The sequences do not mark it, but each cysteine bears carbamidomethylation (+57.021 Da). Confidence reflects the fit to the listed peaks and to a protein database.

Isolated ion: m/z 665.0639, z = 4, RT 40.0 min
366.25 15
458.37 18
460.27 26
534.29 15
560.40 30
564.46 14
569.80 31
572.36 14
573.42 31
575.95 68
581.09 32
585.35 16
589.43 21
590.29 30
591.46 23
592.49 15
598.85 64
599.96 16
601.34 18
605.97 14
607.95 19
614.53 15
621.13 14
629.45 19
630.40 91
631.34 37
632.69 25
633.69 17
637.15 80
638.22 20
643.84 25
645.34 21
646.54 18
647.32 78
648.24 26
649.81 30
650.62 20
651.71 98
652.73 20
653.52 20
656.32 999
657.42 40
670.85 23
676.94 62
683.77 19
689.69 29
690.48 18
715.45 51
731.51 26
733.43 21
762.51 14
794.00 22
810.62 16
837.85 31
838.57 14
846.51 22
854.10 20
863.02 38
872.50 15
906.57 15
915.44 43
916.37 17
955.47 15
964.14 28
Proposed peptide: GDIHFDDDEHFTPPTSDTGISLLK - secure, 99%
Modifications: none
Calculated monoisotopic mass: 2656.2293 Da
Cleavages seen: 6 of 23
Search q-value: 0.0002
Measured neutral mass: 2656.226 Da
Peptide ends: one end was not made by the enzyme
Residues the ladder does not order: G1-T12, P13-S16, S21-K24
Fragment annotation: 460.27 y4 | 573.42 y5 | 630.40 y6 | 631.34 y6 M+1 | 656.32 y13-H2O++ | 715.45 b12++ | 731.51 y7 | 846.51 y8

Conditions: The fragmentation method was CID, and the measurements were made on Orbitrap Fusion ETD. Expect fragment mass errors of up to 0.5 m/z. No biological sample was used; the peptides were synthesised.